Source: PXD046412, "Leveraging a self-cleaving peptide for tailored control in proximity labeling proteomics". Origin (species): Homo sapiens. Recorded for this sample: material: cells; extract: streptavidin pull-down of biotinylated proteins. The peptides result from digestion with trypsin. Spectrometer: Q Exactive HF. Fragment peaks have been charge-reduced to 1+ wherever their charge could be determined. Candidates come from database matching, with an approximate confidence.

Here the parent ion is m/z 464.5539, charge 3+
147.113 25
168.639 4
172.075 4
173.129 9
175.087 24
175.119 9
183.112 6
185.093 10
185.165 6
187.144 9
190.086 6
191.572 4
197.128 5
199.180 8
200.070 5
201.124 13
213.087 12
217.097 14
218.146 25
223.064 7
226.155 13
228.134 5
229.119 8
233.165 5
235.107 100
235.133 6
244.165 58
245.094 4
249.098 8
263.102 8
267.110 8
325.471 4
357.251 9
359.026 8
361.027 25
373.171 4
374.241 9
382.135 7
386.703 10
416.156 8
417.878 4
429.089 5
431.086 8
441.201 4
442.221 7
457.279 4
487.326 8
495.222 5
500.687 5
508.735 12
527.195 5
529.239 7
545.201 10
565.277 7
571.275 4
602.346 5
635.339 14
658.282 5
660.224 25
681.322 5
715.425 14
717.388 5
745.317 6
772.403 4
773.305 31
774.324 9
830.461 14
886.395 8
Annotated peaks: y1 at 147.113 | y2-H2O at 226.155 | a2 at 235.107 | y2 at 244.165 | b2-H2O at 245.094 | b2 at 263.102 | y3 at 357.251 | int DEH at 382.135 | y6²⁺ at 386.703 | int HYD at 416.156 | y7-H2O²⁺ at 442.221 | int LDEH at 495.222 | y8²⁺ at 508.735 | int HYDI at 529.239 | int DEHY at 545.201 | y9²⁺ at 565.277 | y5 at 635.339 | y6 at 772.403
Matches: {"DFLDEHYDIPK": "firm"}
Mods: none
Formula: C64H90N14O21
Calculated mass: 1390.6405 Da
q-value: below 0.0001
From protein: SHC SH2 domain-binding protein 1 (SHCBP1, Q8NEM2)
Location: 518-528
Species: Homo sapiens
Order not shown by the fragments: D1-F2, D4-E5, Y7-D8